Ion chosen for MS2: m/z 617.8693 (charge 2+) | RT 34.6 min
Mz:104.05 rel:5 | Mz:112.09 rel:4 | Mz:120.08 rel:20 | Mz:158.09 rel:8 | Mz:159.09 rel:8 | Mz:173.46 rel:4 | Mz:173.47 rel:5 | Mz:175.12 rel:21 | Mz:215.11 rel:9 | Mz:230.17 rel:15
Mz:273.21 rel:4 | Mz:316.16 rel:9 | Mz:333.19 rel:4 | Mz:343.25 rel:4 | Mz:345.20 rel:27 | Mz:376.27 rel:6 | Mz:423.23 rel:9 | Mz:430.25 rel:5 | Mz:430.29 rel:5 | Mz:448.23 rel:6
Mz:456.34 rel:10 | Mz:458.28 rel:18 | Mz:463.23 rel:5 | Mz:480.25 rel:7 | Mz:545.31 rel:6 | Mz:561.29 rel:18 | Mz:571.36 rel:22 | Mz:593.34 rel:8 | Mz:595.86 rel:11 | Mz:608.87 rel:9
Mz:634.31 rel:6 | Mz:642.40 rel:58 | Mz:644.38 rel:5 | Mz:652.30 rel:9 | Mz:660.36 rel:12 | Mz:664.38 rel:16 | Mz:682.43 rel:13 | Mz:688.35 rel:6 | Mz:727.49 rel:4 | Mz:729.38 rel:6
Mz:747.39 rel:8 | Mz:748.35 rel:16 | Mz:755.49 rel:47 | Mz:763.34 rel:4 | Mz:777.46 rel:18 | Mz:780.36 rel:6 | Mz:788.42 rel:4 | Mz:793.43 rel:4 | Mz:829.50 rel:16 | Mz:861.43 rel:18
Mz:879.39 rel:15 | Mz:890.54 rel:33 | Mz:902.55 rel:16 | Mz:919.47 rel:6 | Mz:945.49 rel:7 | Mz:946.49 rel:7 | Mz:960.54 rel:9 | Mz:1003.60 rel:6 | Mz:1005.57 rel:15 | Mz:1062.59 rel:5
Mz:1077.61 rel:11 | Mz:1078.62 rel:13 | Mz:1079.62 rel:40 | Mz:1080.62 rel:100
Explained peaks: imm. R-NH3 (112.09); imm. F (120.08); y1-NH3 (158.09); y1 (175.12); y2-NH3 (215.11); tag ion (230.17); y3-NH3 (316.16); y3 (333.19); b1 (345.20); a2 (430.29); b2 (458.28); y4-NH3 (463.23); y4 (480.25); b3 (571.36); y5 (593.34); p-H2O²⁺ (608.87); b4 (642.40); y6 (664.38); a5 (727.49); b5 (755.49); y7 (777.46); y8 (890.54); b6 (902.55); b7 (1003.60)
Sequence: [TMT6plex]-DLLAIFTGR 0.99
Modified residues: a TMT 6/10/11-plex tag on the N-terminus
Error: -3.5 ppm
Intensity explained: 46%
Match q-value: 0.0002
Protein match: NAD(P)-binding protein (CTHT_0014720, G0S1T2)
Position in protein: 354-362
Taxon: Chaetomium thermophilum
Measured neutral mass: 1233.724 Da

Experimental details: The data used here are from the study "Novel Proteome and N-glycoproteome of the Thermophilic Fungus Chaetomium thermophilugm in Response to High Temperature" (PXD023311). This one is from Thermochaetoides thermophila. Conditions of this sample: strain: CGMCC 3.17990; material: mycelium; medium: CCM medium; time: 3 days growth; temperature: 30, 50 and 55 °C mixed in one TMT set; fraction: 15. Protease used: trypsin. MS2 spectra: HCD, acquired on Q Exactive Plus.